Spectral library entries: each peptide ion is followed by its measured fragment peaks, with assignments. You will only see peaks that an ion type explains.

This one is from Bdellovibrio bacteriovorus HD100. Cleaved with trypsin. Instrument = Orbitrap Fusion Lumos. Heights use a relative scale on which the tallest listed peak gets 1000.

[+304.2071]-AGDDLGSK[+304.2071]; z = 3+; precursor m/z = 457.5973
- 663.33 1000 = b4
- 451.32 436 = y1
- 595.37 302 = y3
- 548.30 199 = b3
- 538.35 178 = y2
- 376.25 139 = b1
- 305.21 130 = whole tag
- 577.36 103 = y3-H2O
- 433.27 79 = b2
- 289.19 67 = y3-H2O++
Reliability: 99%

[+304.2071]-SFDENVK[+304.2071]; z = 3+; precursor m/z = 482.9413
- 451.32 1000 = y1
- 654.34 477 = b3
- 783.38 298 = b4
- 392.25 281 = b1
- 897.43 234 = b5
- 539.32 211 = b2
- 305.21 206 = whole tag
- 550.39 127 = y2
- 755.39 74 = a4
- 647.41 73 = y3-NH3
- 511.32 66 = a2
- 869.43 55 = a5
- 521.31 44 = b2-H2O
- 364.25 36 = a1
- 245.08 34 = int(DE)
Reliability: 99%

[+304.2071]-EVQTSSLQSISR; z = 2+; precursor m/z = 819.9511
- 434.26 1000 = b1
- 1205.65 758 = y11
- 810.95 658 = p-H2O++
- 1106.58 524 = y10
- 811.43 522 = p-NH3++
- 661.38 401 = b3
- 978.52 387 = y9
- 533.33 335 = b2
- 877.47 284 = y8
- 936.50 222 = b6
- 918.49 202 = b6-H2O
- 462.27 186 = y4
- 406.26 170 = a1
- 1049.58 170 = b7
- 1177.64 163 = b8
- 762.43 147 = b4
- 1246.66 132 = b9-H2O
- 790.44 130 = y7
- 245.12 115 = y2-NH3
- 305.21 112 = whole tag
- 1031.57 108 = b7-H2O
- 849.46 94 = b5
- 1264.67 92 = b9
Reliability: 99%

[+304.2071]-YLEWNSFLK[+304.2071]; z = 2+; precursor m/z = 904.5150
- 451.32 1000 = y1
- 710.40 938 = b3
- 468.28 858 = b1
- 581.36 700 = b2
- 305.22 613 = whole tag
- 564.40 576 = y2
- 798.50 496 = y4
- 1010.53 439 = b5
- 1244.63 393 = b7
- 1098.62 339 = y6
- 912.55 331 = y5
- 1097.56 292 = b6
- 711.47 273 = y3
- 440.28 247 = a1
Reliability: 99%

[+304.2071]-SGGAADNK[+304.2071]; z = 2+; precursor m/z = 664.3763
- 763.39 1000 = b6
- 565.36 839 = y2
- 392.25 401 = b1
- 451.32 367 = y1
- 577.33 351 = b4
- 648.36 339 = b5
- 305.21 338 = whole tag
- 877.43 334 = b7
- 936.51 333 = y7
- 680.39 330 = y3
- 751.43 278 = y4
- 655.37 185 = p-H2O++
- 655.86 165 = p-NH3++
- 506.29 148 = b3
- 549.33 141 = a4
- 879.49 132 = y6
- 548.34 87 = y2-NH3
- 449.27 81 = b2
- 364.25 74 = a1
- 822.46 71 = y5
- 620.37 69 = a5
Reliability: 99%